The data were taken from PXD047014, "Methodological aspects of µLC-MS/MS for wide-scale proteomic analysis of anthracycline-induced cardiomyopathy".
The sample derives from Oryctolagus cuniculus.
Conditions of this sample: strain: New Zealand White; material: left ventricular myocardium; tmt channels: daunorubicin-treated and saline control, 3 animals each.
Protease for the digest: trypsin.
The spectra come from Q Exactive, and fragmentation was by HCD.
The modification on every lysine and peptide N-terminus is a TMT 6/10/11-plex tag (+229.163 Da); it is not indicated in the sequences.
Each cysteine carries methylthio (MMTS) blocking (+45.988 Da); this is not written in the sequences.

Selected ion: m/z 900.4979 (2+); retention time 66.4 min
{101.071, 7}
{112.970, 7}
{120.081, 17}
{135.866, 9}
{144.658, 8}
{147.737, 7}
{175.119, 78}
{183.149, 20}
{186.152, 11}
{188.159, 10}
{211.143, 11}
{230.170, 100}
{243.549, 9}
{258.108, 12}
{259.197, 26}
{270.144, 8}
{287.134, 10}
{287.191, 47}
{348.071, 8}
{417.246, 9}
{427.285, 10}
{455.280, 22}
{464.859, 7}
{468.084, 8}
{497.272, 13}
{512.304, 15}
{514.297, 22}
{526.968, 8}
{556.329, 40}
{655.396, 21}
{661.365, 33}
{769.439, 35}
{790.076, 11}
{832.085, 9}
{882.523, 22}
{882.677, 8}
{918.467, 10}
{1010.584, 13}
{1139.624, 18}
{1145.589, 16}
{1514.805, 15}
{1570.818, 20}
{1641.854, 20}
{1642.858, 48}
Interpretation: GPATVNIQEFPIER
How sure: 0.99
Other possibilities: n/a
Modifications: only the fixed ones
Cleavages seen: 11 of 13
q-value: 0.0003
Protein's organism: Oryctolagus cuniculus
Measured neutral mass: 1798.981 Da
Stretches of unproven order: P2-A3, I12-E13
What each peak is:
101.071: immonium Q
120.081: immonium F
175.119: y1
183.149: int(PI-CO)
211.143: int(PI)
230.170: cleaved tag
258.108: int(QE)
259.197: a1
270.144: int(PAT)
287.134: y2-NH3
287.191: b1
417.246: y3
427.285: a3
455.280: b3
497.272: y4-NH3
514.297: y4
556.329: b4
655.396: b5
661.365: y5
769.439: b6
882.523: b7
918.467: y7
1010.584: b8
1139.624: b9
1145.589: y9